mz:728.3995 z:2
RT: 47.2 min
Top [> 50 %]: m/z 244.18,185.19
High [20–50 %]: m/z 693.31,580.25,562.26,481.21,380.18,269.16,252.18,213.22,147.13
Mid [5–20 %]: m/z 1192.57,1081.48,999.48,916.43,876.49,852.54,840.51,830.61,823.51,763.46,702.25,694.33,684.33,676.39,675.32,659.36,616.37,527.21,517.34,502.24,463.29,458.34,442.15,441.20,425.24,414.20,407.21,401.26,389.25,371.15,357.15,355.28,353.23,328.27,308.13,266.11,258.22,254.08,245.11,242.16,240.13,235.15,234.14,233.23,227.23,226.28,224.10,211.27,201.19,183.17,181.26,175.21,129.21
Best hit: GGHQTVLFSATLPK (0.99)
PTMs: none
Chemical formula: C66H106N18O19
Calculated mass: 1454.7882 Da
Precursor error: -2.6 ppm
Intensity explained: 46%
Bonds covered: 10 of 13
Protein: ATP-dependent RNA helicase DDX54 (DDX54, Q8TDD1)
Organism: Homo sapiens
Observed mass: 1454.784 Da
Peptide ends: one end was not made by the enzyme
Identified fragments:
- y1, 147.13
- y2, 244.18
- y3, 357.15
- y4, 458.34
- y6, 616.37
- y7, 763.46
- y8, 876.49
- b3, 252.18
- b4, 380.18
- b5, 481.21
- b6, 580.25
- b7, 693.31
- b8, 840.51
- b3-H2O, 234.14
- b5-H2O, 463.29
- b6-H2O, 562.26
- b7-H2O, 675.32
- b8-NH3, 823.51
- b11-H2O, 1081.48
- a3, 224.10
- b7 M+1, 694.33

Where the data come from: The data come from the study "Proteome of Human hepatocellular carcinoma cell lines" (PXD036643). Taxonomy: Homo sapiens. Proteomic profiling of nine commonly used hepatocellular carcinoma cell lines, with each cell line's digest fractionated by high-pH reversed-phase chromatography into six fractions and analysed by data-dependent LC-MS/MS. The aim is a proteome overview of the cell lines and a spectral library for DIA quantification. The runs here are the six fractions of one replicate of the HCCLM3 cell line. Conditions of this sample: run type: fraction series; strain: HCCLM3; material: cultured cells; health: hepatocellular carcinoma; medium: DMEM with 10% fetal bovine serum; extract: whole-cell lysate tryptic peptides, high-pH reversed-phase fractionated; fraction: 6. Proteolytic enzyme: trypsin. Instrument: Q Exactive HF (fragmentation by HCD). Fragment tolerance: 0.5 m/z.